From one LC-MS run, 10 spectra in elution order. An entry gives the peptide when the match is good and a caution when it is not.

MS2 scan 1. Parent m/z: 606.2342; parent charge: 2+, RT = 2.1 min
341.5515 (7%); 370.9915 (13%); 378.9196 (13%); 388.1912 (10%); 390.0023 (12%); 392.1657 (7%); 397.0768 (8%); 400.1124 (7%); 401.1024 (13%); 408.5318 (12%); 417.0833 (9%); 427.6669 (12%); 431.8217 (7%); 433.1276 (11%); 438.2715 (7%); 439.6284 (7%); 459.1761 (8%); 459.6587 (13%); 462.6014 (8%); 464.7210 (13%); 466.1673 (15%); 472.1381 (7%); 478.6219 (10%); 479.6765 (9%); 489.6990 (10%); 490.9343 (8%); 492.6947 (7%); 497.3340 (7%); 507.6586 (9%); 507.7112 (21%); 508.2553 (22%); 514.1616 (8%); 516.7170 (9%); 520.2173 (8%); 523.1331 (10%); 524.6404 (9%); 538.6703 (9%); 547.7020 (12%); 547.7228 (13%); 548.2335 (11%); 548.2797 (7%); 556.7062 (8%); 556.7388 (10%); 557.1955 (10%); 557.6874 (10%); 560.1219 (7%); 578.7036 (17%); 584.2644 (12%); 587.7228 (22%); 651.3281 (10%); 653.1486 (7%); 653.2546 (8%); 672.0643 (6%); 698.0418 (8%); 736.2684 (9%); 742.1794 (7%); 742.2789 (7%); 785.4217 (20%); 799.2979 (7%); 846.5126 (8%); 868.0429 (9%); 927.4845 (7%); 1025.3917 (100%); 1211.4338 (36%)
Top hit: GEPEGGS[Phospho]QDQK
Probability: 90%
Alternatives: none found
Chemical formula: C44H71N14O24P | Mass error: +2.9 ppm | Taxon: Homo sapiens | Stretches of unproven order: G1-E2, P3-E4, G6-K11
Marked peaks: 742.2789 [y6]; 799.2979 [y7]; 1025.3917 [y9]

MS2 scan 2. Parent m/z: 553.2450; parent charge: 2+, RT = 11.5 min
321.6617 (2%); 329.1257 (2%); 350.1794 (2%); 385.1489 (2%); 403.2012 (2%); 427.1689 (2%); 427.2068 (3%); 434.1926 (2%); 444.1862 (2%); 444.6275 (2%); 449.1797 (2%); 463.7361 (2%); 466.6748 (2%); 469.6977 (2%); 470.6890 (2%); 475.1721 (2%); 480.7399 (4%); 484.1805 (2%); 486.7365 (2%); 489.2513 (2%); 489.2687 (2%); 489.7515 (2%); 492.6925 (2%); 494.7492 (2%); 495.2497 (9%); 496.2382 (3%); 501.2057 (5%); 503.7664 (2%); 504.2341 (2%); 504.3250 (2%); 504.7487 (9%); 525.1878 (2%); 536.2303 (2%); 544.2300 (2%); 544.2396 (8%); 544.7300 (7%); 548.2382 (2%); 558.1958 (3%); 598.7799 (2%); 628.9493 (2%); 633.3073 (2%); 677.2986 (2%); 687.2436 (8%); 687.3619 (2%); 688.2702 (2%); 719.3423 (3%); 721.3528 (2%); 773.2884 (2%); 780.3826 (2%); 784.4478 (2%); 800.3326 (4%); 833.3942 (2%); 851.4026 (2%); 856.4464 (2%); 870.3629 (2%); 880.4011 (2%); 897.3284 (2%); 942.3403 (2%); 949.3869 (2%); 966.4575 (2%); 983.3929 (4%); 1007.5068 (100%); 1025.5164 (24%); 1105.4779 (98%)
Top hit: RNSS[Phospho]FSTAR
Probability: 30%
Alternatives: RNSSFST[Phospho]AR (prob. 30%); RNS[Phospho]SFSTAR (prob. 15%); RNSSFS[Phospho]TAR (prob. 15%)
The doubt is over which residue is modified.
Taxon: Homo sapiens
Marked peaks for the first candidate: 427.2068 [b4-98]; 466.6748 [y8-17(2+)]; 525.1878 [b4]; 544.2396 [precursor-18(2+)]; 544.7300 [precursor-17(2+)]; 833.3942 [b8-98]; 851.4026 [y8-98]; 949.3869 [y8]; 1105.4779 [precursor]

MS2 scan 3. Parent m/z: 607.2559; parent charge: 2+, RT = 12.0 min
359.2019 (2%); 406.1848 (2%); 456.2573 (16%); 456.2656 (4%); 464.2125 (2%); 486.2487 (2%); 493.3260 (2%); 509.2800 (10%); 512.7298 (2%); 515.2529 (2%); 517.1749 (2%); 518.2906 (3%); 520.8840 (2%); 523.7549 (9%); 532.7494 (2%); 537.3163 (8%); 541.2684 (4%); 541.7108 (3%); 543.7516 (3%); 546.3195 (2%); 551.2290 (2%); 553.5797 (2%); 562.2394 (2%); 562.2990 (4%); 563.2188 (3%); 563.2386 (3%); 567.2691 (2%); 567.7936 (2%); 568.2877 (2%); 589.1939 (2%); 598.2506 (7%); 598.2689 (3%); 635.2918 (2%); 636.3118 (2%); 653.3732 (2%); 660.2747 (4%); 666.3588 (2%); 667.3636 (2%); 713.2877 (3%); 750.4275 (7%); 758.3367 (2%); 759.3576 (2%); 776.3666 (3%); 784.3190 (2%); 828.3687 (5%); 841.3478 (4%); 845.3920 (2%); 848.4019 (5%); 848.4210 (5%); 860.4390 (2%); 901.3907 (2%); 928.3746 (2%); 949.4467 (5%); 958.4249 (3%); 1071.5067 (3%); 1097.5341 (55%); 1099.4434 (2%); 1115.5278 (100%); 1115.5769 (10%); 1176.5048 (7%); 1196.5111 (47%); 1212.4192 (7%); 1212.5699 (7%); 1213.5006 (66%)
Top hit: S[Phospho]PTPKS[Phospho]PPSR
Probability: 90%
Alternatives: none found
Chemical formula: C45H78N14O21P2 | Mass error: +2.6 ppm | Taxon: Homo sapiens | Stretches of unproven order: P4-S6, P8-R10
Marked peaks: 359.2019 [y3]; 456.2573 [y4]; 523.7549 [y9(2+)]; 598.2506 [precursor-18(2+)]; 653.3732 [y6-98]; 660.2747 [b6-98]; 750.4275 [y7-98]; 848.4019 [y7]; 949.4467 [y8]; 1213.5006 [precursor]

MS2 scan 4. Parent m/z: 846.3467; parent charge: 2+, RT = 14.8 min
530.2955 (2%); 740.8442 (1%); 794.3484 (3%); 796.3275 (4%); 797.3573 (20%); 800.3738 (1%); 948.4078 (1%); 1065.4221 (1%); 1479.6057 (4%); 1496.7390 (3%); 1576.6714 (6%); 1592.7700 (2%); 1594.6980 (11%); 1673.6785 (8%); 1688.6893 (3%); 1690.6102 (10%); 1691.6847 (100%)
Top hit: DPAGAYRS[Phospho]PS[Phospho]PQGTK
Probability: 80%
Alternatives: DPAGAY[Phospho]RSPS[Phospho]PQGTK (prob. 5%)
The doubt is over which residue is modified.
Taxon: Homo sapiens
Marked peaks for the first candidate: 530.2955 [y5]; 794.3484 [y7]; 797.3573 [precursor-98(2+)]; 800.3738 [b8-98]; 1479.6057 [y13]; 1576.6714 [y14]; 1691.6847 [precursor]

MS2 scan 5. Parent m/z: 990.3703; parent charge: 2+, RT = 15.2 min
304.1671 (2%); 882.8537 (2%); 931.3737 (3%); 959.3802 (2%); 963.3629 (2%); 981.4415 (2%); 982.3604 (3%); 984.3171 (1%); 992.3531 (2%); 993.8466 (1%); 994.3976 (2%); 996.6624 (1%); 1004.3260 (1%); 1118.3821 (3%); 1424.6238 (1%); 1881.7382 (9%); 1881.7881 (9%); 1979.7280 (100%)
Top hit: GTDDS[Phospho]PKDS[Phospho]QEDLQER
Probability: 40%
Alternatives: GT[Phospho]DDSPKDS[Phospho]QEDLQER (prob. 20%)
The doubt is over which residue is modified.
Marked peaks for the first candidate: 304.1671 [y2]; 1424.6238 [y11]; 1979.7280 [precursor]

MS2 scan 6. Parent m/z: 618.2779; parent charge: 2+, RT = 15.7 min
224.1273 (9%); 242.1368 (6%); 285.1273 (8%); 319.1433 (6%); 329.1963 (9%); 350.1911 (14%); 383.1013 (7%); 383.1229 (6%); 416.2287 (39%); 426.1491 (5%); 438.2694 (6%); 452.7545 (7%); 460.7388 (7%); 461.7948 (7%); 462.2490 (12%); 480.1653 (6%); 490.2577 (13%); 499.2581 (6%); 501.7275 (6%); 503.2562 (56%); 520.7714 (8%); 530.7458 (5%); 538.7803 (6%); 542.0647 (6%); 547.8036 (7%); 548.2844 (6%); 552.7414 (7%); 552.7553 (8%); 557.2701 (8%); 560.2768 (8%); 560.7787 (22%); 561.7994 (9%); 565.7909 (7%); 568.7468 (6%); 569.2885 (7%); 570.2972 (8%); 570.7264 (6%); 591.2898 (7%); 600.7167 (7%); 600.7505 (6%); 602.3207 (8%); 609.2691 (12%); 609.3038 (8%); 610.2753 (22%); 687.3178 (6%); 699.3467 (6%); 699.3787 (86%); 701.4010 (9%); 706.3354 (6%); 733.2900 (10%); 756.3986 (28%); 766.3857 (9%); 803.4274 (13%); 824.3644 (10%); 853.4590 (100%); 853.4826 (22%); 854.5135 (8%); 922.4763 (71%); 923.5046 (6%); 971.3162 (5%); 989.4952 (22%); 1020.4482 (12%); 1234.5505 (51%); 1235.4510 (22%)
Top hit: NTS[Phospho]PGPVSSPGR
Probability: 95%
Alternatives: none found
Chemical formula: C47H79N16O21P | Mass error: +5.6 ppm | Taxon: Homo sapiens | Stretches of unproven order: N1-T2, P10-R12
Marked peaks: 329.1963 [y3]; 350.1911 [y7(2+)]; 383.1013 [b3]; 416.2287 [y4]; 501.7275 [y10-18(2+)]; 503.2562 [y5]; 552.7414 [y11-17(2+)]; 569.2885 [precursor-98(2+)]; 602.3207 [y6]; 609.2691 [precursor-18(2+)]; 699.3787 [y7]; 733.2900 [b7]; 756.3986 [y8]; 853.4590 [y9]; 922.4763 [y10-98]; 1020.4482 [y10]

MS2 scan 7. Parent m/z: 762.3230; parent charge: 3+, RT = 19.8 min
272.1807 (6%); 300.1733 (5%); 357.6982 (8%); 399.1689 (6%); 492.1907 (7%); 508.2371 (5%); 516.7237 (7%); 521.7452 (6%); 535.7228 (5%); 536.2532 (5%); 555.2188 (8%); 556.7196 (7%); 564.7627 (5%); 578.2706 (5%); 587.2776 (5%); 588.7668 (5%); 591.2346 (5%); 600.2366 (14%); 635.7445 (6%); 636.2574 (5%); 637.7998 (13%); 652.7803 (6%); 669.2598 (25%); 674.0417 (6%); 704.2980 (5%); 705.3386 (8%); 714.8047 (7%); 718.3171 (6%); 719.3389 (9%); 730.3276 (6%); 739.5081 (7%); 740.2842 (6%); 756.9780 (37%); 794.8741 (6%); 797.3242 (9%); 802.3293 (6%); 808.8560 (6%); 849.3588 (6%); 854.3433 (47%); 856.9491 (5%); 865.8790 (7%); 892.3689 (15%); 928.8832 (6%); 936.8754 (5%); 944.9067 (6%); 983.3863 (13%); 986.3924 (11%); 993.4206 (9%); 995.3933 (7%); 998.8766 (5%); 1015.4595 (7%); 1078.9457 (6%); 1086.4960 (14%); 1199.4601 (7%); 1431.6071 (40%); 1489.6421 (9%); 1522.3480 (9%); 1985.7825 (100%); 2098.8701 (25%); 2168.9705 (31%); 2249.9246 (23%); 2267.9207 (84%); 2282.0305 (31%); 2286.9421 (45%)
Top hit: WLNSGRGDEASEEGQNGSS[Phospho]PK
Probability: 80%
Alternatives: WLNSGRGDEASEEGQNGS[Phospho]SPK (prob. 15%)
The doubt is over which residue is modified.
Taxon: Homo sapiens
Marked peaks for the first candidate: 272.1807 [a2]; 300.1733 [b2]; 399.1689 [y7(2+)]; 492.1907 [y9(2+)]; 508.2371 [b9(2+)]; 555.2188 [y5]; 556.7196 [y10(2+)]; 578.2706 [b11-18(2+)]; 587.2776 [b11(2+)]; 591.2346 [y11-18(2+)]; 600.2366 [y11(2+)]; 635.7445 [y12(2+)]; 669.2598 [y6]; 797.3242 [y7]; 808.8560 [b15(2+)]; 854.3433 [y8]; 865.8790 [b16(2+)]; 928.8832 [b18-18(2+)]; 983.3863 [y9]; 1015.4595 [b9]; 1086.4960 [b10]; 1199.4601 [y11]; 1431.6071 [b13]; 1985.7825 [y19]; 2098.8701 [y20]

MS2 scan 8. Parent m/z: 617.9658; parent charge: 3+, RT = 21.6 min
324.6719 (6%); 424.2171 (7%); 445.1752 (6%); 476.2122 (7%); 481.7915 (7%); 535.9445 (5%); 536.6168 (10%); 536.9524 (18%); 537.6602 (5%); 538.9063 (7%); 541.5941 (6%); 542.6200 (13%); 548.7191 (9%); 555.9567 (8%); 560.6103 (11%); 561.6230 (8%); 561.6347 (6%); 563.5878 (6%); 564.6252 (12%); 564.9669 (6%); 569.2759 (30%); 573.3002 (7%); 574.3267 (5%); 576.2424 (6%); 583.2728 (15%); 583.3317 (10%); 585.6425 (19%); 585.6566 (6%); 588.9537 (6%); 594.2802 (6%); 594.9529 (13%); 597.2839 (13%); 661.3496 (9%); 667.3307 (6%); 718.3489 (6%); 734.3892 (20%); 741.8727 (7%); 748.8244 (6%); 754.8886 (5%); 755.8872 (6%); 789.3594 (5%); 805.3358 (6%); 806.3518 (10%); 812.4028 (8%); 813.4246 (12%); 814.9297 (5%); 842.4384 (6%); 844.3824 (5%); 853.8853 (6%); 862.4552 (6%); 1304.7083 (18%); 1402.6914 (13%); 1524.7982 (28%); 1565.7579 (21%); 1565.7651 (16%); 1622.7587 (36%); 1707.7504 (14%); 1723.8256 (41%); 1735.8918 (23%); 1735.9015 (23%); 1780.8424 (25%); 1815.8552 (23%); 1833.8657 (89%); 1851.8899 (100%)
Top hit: AGTGYAS[Phospho]PDRTHVLAAGK
Probability: 55%
Alternatives: AGTGYASPDRT[Phospho]HVLAAGK (prob. 35%)
The doubt is over which residue is modified.
Taxon: Homo sapiens
Marked peaks for the first candidate: 541.5941 [y15(3+)]; 734.3892 [y14-98(2+)]; 789.3594 [b15(2+)]; 813.4246 [y16-98(2+)]; 844.3824 [b17-18(2+)]; 1304.7083 [y13-98]; 1402.6914 [y13]; 1524.7982 [y15-98]; 1565.7579 [y14]; 1622.7587 [y15]; 1723.8256 [y16]; 1780.8424 [y17]; 1851.8899 [precursor]

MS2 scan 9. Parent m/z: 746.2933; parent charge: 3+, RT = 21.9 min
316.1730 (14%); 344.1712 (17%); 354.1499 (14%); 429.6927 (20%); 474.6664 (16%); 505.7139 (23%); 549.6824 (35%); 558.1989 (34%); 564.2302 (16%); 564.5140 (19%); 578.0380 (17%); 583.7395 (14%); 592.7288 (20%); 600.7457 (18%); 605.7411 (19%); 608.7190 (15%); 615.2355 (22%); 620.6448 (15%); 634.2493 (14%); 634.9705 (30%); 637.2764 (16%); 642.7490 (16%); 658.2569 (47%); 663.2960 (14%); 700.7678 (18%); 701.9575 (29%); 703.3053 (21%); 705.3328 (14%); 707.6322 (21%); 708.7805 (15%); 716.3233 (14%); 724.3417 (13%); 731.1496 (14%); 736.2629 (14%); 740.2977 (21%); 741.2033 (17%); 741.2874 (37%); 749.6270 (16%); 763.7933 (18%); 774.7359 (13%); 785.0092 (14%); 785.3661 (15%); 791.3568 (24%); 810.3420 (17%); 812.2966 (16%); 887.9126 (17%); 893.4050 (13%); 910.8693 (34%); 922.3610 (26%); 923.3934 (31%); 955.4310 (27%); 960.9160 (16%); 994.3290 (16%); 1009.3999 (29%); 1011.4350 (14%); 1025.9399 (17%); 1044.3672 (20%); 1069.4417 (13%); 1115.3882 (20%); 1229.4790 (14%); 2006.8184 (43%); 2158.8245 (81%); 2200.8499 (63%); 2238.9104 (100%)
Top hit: DSTSQHDDDNISTTS[Phospho]GFSSR
Probability: 30%
Alternatives: DSTSQHDDDNISTTSGFS[Phospho]SR (prob. 10%); DSTSQHDDDNISTTSGFSS[Phospho]R (prob. 10%); DSTSQHDDDNISTT[Phospho]SGFSSR (prob. 5%)
The doubt is over which residue is modified.
Marked peaks for the first candidate: 549.6824 [b10-17(2+)]; 558.1989 [b10(2+)]; 605.7411 [b11-18(2+)]; 658.2569 [b12(2+)]; 708.7805 [b13(2+)]; 922.3610 [y8]; 1009.3999 [y9]; 1115.3882 [b10]

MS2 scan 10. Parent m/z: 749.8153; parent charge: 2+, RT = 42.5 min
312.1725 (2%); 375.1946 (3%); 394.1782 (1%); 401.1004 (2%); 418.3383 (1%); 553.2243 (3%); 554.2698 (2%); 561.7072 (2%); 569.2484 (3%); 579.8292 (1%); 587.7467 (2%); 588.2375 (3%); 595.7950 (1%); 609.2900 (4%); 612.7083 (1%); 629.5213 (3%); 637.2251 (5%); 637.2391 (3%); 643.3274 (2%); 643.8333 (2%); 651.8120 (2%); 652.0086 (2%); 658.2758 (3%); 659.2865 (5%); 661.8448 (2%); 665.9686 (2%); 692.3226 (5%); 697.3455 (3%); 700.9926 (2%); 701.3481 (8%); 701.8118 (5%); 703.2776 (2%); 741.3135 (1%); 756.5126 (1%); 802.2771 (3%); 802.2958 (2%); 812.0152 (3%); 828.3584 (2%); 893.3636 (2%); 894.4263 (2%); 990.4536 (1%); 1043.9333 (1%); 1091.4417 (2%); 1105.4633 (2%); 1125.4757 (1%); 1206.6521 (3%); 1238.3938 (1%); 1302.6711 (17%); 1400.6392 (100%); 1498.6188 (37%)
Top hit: LLS[Phospho]FRS[Phospho]MEEAR
Probability: 90%
Alternatives: none found
Chemical formula: C57H97N17O24P2S | Mass error: +4.8 ppm | Taxon: Homo sapiens | Stretches of unproven order: L1-S3, F4-R5, S6-E8, E9-R11
Marked peaks: 375.1946 [y3]; 394.1782 [b3]; 553.2243 [y8(2+)]; 587.7467 [y9-98(2+)]; 697.3455 [b5]; 802.2771 [y6]; 1105.4633 [y8]; 1498.6188 [precursor]

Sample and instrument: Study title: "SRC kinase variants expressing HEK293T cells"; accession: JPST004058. The sample under study is from Homo sapiens. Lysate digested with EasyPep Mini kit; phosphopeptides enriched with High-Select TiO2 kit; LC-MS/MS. Recorded for this sample: strain: HEK293T; material: cell lysate; extract: TiO2 phosphopeptide enrichment. Digest: trypsin.